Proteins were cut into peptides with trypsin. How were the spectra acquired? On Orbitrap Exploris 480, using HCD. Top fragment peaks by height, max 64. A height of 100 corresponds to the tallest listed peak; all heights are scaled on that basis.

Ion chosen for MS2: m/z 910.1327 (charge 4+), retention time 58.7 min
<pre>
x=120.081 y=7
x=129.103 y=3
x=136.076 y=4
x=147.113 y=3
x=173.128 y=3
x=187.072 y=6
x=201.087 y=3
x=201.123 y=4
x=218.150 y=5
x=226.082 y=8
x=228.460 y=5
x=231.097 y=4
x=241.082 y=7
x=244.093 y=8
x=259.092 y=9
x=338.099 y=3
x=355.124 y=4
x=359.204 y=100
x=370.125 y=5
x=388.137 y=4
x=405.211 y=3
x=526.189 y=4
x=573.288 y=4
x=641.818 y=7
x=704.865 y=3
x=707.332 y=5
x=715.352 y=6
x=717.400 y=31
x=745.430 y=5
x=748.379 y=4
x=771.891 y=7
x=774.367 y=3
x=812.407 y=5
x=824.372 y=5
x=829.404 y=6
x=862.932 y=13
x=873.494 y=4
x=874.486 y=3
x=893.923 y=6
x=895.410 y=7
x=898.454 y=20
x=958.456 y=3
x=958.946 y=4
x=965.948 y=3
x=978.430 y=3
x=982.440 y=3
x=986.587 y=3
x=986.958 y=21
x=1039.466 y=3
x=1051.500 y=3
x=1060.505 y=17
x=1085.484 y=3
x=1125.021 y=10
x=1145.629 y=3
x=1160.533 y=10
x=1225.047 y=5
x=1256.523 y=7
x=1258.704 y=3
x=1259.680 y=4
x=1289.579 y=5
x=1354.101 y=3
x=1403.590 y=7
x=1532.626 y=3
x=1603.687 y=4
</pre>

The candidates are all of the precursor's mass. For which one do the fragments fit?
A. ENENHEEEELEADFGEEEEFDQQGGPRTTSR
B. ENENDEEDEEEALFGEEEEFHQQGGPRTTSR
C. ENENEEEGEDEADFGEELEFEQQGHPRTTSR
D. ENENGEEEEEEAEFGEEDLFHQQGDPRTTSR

ENENGEEEEEEAEFGEEDLFHQQGDPRTTSR (D). Per candidate, the matched b and y ions number 3 for A, 3 for B, 5 for C and 18 for D.

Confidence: 99%
Peak identities:
ion	m/z
imm. F	120.081
internal GE	187.072
internal EA	201.087
b2-H2O	226.082
internal EE-CO	231.097
internal EE-H2O	241.082
b2	244.093
internal EE	259.092
b3-H2O	355.124
y6++	359.204
internal EEE-H2O	370.125
internal EEE	388.137
b5-H2O	526.189
y10++	573.288
y11++	641.818
y18+++	707.332
y12++	715.352
y6	717.400
y13++	771.891
y14++	829.404
y15++	893.923
y16++	958.456
y17++	986.958
y18-H2O++	1051.500
y18++	1060.505
y19++	1125.021
y20++	1160.533
y21++	1225.047
y22++	1289.579
y23++	1354.101